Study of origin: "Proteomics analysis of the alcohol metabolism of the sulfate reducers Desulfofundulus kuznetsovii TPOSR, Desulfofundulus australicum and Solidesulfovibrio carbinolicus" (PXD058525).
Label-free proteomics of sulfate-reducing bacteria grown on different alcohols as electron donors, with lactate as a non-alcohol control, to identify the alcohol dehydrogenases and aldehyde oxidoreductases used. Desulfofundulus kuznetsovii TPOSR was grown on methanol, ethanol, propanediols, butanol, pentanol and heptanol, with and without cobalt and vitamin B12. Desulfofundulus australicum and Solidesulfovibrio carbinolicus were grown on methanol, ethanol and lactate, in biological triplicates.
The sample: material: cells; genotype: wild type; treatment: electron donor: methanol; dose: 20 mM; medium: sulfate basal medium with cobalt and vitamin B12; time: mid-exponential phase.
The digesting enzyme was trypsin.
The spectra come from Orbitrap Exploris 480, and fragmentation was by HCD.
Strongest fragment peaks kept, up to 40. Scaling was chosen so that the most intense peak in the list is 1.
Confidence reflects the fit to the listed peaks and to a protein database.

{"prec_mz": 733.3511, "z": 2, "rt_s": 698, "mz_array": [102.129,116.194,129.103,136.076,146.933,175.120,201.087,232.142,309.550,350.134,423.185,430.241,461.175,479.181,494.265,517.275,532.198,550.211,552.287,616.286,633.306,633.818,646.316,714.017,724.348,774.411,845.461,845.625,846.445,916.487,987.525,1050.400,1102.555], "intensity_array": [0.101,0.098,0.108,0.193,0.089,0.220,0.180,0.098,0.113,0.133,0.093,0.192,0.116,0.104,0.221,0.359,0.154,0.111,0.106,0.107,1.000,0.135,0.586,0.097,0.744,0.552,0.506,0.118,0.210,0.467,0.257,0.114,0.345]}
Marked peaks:
175.120 y1 +R
232.142 y2 +G
430.241 y4 +PT
517.275 y5 +S
646.316 y6 +E
774.411 y7 +K
845.461 y8 +A
916.487 y9 +A
987.525 y10 +A
494.265 y10(2+)
1102.555 y11 +D
633.306 y12(2+) +Y
201.087 b2 +EA
479.181 b4 +YD
550.211 b5 +A
461.175 b4-18
532.198 b5-18
724.348 prec-18(2+)
350.134 int AYD
136.076 Imm-Y
Possible peptides: {"EAYDAAAKESPTGR": "high"}
Modifications: none | Calculated monoisotopic mass: 1464.6845 Da | Precursor error: +2.2 ppm | Matched intensity: 81% | Cleavages seen: 11 of 13 | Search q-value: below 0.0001 | Protein: Phosphoribosylglycinamide synthetase (C3Y92_20380, A0A4P6HQM1) | Residues: 173-186